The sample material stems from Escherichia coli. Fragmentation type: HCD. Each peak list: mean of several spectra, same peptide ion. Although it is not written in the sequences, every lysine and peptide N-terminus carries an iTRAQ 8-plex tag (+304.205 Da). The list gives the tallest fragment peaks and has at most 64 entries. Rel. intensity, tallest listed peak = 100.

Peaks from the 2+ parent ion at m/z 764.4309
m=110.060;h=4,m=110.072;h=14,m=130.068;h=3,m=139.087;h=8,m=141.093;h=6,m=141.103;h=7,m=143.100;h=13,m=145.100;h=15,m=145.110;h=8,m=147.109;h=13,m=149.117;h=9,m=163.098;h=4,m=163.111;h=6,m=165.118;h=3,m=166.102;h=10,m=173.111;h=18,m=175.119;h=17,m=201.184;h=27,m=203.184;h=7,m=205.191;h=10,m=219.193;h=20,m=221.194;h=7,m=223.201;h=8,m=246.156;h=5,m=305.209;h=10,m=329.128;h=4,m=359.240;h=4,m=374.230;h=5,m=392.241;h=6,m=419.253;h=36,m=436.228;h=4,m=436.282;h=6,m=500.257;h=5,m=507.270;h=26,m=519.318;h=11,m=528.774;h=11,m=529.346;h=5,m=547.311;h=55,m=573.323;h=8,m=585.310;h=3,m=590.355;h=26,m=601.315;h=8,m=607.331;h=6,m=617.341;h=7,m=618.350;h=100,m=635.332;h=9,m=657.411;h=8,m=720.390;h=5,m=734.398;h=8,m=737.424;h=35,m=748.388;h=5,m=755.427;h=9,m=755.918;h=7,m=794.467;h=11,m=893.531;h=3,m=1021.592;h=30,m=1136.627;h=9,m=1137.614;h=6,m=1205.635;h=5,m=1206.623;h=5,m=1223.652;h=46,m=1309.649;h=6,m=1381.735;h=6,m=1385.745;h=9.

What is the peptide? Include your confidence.
SDGAVHQGIIAR (high, 99%)

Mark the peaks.
175.119 is y(1); 246.156 is y(2); 359.240 is y(3); 529.346 is y(5); 657.411 is y(6); 794.467 is y(7); 893.531 is y(8); 1021.592 is y(10); 1136.627 is y(11); 392.241 is b(1); 507.270 is b(2); 635.332 is b(4); 734.398 is b(5); 436.228 is b(6)²⁺; 500.257 is b(7)²⁺; 528.774 is b(8)²⁺; 585.310 is b(9)²⁺; 607.331 is a(4); 755.427 is precursor-H2O²⁺; 755.918 is precursor-NH3²⁺; 110.072 is immonium H; 305.209 is intact tag; 1137.614 is y(11) iso1

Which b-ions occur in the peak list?
b1, b2, b4, b5, b6, b7, b8 and b9.

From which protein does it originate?
23S rRNA (guanosine-2'-O-)-methyltransferase RlmB (rlmB, P63177), residues 62 to 73.

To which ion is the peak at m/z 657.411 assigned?
m/z 657.411 represents y(6), namely the last 6 residues (QGIIAR), charge 1+.

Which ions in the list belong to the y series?
y1, y2, y3, y5, y6, y7, y8, y10 and y11.